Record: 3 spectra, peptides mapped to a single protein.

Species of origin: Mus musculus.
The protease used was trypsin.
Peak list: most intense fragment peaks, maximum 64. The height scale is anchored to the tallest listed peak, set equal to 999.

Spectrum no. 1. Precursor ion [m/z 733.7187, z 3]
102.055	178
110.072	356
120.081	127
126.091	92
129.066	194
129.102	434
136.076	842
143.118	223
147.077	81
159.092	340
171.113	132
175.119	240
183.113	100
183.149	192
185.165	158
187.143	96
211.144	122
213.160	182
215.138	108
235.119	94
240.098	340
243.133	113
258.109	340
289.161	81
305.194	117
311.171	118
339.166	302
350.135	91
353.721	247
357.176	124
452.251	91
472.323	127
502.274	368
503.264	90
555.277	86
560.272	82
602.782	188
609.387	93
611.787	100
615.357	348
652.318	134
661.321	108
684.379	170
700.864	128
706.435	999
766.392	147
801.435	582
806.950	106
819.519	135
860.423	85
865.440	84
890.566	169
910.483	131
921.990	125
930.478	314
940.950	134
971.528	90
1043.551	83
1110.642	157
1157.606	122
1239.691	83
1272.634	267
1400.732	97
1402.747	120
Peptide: EQVLETVKN[Deamidated]NIEWLNVNR [high] or EQVLETVKNN[Deamidated]IEWLNVNR [very low]
Ion assignments (top candidate): a1 102.055; imm. W 159.092; y1 175.119; b2-H2O 240.098; b2 258.109; y2 289.161; b3-H2O 339.166; b3 357.176; b4-H2O 452.251; y4 502.274; y5 615.357; y11^2+ 700.864; y6 801.435; y14^2+ 865.440; b8-NH3 910.483; y15^2+ 921.990; y7 930.478; y16^2+ 971.528; y9 1157.606; y10 1272.634; y11 1400.732

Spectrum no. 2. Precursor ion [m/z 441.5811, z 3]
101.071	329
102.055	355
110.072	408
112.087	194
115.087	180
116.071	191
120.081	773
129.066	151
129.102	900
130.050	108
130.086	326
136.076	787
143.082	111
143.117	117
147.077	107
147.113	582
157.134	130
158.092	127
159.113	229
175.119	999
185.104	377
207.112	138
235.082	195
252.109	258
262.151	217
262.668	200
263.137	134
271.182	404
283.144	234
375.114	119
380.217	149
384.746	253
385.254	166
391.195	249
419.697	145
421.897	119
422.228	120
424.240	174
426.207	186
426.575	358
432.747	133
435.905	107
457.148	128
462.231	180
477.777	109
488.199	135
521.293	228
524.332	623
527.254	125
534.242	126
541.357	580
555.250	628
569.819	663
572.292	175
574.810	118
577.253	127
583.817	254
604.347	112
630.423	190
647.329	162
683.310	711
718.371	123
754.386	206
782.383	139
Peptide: [Formyl]-RPSGEQVPIRR [high]
Ion assignments: imm. Q 101.071; imm. E 102.055; imm. R-NH3 112.087; y1-NH3 158.092; y1 175.119; b1 185.104; y4-NH3^2+ 262.668; y4^2+ 271.182; y10^3+ 380.217; y6^2+ 384.746; b4 426.207; p-NH3^3+ 435.905; y8^2+ 477.777; y9^2+ 521.293; y4-NH3 524.332; a5 527.254; y4 541.357; b5 555.250; y10^2+ 569.819; b10^2+ 574.810; b6 683.310; a7 754.386; b7 782.383

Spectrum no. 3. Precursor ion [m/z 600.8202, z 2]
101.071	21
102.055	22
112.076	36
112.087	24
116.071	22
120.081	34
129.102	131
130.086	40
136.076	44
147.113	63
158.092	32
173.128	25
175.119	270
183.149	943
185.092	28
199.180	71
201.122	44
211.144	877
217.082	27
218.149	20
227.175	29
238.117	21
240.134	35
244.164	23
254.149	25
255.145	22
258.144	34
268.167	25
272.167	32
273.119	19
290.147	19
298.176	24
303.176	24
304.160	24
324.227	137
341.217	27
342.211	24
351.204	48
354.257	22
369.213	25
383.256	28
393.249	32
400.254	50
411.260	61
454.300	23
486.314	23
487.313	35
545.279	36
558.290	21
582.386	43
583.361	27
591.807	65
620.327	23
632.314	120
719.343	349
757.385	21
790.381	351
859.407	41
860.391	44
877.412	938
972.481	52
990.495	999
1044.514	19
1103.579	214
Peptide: PLLSASSNQQR [very high]
Ion assignments: imm. Q 101.071; imm. R-NH3 112.087; y1-NH3 158.092; int(LS-CO) 173.128; y1 175.119; a2 183.149; int(LL-CO) 199.180; int(LS) 201.122; b2 211.144; int(LL) 227.175; y2 303.176; b3 324.227; b4-H2O 393.249; b4 411.260; y4 545.279; y5 632.314; y6 719.343; y7 790.381; y8-H2O 859.407; y8-NH3 860.391; y8 877.412; y9-H2O 972.481; y9 990.495; y10 1103.579

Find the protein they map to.
Glutamyl aminopeptidase (Enpep, P16406).

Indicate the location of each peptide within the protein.
RPSGEQVPIRR (141-151), PLLSASSNQQR (368-378), EQVLETVKNNIEWLNVNR (917-934).

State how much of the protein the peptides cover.
40 of its 945 residues (4%).